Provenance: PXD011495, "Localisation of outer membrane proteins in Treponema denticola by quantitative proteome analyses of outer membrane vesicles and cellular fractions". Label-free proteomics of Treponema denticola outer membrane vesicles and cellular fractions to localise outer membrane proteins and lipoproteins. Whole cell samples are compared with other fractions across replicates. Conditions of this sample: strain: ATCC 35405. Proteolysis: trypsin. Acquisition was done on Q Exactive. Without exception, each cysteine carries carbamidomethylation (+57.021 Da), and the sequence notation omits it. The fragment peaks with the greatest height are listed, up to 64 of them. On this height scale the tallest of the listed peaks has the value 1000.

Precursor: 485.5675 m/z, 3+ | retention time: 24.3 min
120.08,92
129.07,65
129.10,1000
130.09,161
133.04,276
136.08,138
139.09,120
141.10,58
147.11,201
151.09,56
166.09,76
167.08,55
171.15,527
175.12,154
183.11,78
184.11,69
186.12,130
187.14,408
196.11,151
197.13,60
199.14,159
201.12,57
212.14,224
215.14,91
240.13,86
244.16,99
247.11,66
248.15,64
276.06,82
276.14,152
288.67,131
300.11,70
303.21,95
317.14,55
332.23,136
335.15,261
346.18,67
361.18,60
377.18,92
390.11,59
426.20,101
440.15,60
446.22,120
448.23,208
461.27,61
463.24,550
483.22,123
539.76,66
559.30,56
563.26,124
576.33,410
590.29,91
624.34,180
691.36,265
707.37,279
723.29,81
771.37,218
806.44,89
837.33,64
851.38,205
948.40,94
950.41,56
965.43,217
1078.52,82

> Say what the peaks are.
- 129.10: y1-H2O
- 130.09: y1-NH3
- 133.04: Imm-C(cam)
- 147.11: y1
- 212.14: b2-CH4SO
- 276.14: b2
- 288.67: y4^2
- 303.21: y2
- 346.18: y5^2
- 377.18: b3
- 390.11: int NCD
- 426.20: y6^2
- 446.22: y3-NH3
- 463.24: y3
- 483.22: y7^2
- 539.76: y8^2
- 559.30: y4-NH3
- 576.33: y4
- 590.29: y9^2
- 691.36: y5
- 851.38: y6
- 948.40: y7-NH3
- 965.43: y7
- 1078.52: y8

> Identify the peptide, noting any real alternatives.
M[+15.9949]KTLNCDICRK [0.99]

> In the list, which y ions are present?
y1, y2, y3, y4, y5, y6, y7, y8 and y9.

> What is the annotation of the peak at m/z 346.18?
What appears at m/z 346.18 is y5^2, namely the last 5 residues (DICRK), charge 2+.